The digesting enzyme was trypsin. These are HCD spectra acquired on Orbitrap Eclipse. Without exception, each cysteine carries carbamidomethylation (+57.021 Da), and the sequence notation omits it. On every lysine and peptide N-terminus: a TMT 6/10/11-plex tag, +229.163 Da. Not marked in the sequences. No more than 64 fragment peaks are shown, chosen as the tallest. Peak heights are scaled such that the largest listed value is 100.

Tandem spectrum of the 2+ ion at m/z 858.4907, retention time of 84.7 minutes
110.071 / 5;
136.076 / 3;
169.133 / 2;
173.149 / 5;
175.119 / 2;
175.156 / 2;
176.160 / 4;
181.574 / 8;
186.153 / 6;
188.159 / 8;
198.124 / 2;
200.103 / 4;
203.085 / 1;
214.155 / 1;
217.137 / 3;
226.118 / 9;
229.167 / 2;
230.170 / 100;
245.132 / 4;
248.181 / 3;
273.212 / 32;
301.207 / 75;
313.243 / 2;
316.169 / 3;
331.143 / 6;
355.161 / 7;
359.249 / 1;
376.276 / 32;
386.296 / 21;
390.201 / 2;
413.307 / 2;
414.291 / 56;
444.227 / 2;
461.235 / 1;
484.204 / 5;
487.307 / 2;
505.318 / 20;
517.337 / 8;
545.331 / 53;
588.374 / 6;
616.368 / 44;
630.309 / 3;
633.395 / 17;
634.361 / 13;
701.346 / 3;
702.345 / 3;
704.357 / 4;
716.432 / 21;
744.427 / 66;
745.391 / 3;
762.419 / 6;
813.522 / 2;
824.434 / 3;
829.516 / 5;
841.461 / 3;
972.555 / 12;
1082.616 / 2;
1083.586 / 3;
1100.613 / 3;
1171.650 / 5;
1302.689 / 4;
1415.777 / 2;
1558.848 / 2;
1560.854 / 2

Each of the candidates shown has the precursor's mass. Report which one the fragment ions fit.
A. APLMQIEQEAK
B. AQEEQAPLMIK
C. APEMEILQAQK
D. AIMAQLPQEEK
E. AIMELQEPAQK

Answer: D

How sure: 99%
Marked peaks:
- 198.12: int(PQ-CO)
- 200.10: int(AQ)
- 203.09: int(MA)
- 217.14: int(IM-CO)
- 226.12: int(PQ)
- 230.17: tag ion
- 245.13: int(IM)
- 273.21: a1
- 301.21: b1
- 316.17: int(IMA)
- 331.14: int(MAQ)
- 355.16: int(PQE)
- 359.25: y1-NH3
- 376.28: y1
- 386.30: a2
- 414.29: b2
- 444.23: int(IMAQ)
- 484.20: int(PQEE)
- 487.31: y2-H2O
- 505.32: y2
- 517.34: a3
- 545.33: b3
- 588.37: a4
- 616.37: b4
- 634.36: y3
- 716.43: a5
- 744.43: b5
- 745.39: y4-NH3
- 762.42: y4
- 841.46: y5-H2O
- 972.56: y6
- 1082.62: b8
- 1083.59: y7-NH3
- 1100.61: y7
- 1171.65: y8
- 1302.69: y9
- 1415.78: y10